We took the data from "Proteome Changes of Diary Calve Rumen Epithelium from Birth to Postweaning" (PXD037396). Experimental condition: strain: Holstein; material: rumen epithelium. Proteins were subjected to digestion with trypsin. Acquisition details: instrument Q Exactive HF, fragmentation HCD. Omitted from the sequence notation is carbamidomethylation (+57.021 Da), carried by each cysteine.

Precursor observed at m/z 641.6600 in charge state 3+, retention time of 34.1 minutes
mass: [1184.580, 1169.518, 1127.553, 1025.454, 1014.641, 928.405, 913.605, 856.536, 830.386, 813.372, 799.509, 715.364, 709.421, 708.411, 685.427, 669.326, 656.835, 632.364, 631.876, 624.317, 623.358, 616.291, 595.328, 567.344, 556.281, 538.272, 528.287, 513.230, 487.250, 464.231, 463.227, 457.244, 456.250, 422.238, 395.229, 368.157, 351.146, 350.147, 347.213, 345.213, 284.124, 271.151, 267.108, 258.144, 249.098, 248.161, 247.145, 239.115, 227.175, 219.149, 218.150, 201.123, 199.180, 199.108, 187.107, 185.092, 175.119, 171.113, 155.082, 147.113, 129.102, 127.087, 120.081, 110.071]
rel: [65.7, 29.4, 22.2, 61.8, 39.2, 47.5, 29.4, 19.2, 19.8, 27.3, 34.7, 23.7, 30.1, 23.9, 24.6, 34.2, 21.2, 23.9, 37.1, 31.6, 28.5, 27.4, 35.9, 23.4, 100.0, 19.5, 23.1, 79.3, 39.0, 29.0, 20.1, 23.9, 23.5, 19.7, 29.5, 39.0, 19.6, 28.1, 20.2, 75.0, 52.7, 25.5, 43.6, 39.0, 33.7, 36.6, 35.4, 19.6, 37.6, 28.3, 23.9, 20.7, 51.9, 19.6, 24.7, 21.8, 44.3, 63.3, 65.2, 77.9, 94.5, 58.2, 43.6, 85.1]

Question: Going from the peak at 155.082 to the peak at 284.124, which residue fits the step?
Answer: For a gap of 129.042, the match is glutamate (E), with residue mass 129.043.

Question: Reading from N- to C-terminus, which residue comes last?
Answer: Lysine [K].

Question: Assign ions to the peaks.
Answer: 127.087 a2 | 129.102 y1-H2O | 147.113 y1 | 155.082 b2 | 201.123 y2-NH3 | 218.150 y2 | 284.124 b3 | 487.250 y5 | 616.291 y6 | 656.835 y13²⁺ | 715.364 y7 | 813.372 y8-NH3 | 830.386 y8 | 1127.553 y11 | 1184.580 y12

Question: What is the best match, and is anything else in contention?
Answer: {"GPEVDLKGPSLDVEGPDAK": "99%"}

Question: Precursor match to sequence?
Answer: Referenced to the computed m/z of 641.6617, the error is -2.7 ppm.

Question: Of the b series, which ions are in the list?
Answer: b2 and b3.

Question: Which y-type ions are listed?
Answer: y1, y2, y5, y6, y7, y8, y11, y12 and y13.

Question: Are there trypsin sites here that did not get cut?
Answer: 1, located after K7.